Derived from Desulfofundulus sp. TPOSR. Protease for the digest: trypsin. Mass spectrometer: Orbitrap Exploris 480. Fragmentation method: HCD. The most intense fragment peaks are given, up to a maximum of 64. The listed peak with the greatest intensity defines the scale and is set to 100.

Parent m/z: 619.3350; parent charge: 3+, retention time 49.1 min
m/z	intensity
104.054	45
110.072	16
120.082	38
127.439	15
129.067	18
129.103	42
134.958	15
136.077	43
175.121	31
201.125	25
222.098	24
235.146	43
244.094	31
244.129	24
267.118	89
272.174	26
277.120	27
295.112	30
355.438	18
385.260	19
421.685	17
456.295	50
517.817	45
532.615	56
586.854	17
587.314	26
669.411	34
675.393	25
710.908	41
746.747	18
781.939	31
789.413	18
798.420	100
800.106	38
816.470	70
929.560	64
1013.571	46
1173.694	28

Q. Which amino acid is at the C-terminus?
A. Arginine (R)

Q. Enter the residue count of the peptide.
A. Length: 15 residues.

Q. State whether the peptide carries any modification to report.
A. No modification to report.

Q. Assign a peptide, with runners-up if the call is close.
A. MYEFIDKLFNVALPR (confidence 99%)

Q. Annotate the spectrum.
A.
- imm M, 104.054
- imm F, 120.082
- imm Y, 136.077
- y1, 175.121
- DK internal, 244.129
- a2, 267.118
- y2, 272.174
- EF internal, 277.120
- b2, 295.112
- y3, 385.260
- y4, 456.295
- y10++, 586.854
- y6, 669.411
- y7, 816.470
- y8, 929.560

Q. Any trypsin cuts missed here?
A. Cleavage was missed after K7, for a total of 1.

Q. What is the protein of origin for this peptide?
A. Large ribosomal subunit protein uL5 (rplE, A0A1M6G908, Desulfofundulus thermosubterraneus), residues 96 to 110.

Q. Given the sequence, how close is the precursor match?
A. Compared with the calculated m/z (619.3307), the error amounts to +7.0 ppm.

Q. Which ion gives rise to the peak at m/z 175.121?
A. What appears at m/z 175.121 is y1, namely the last residue (R), charge 1+.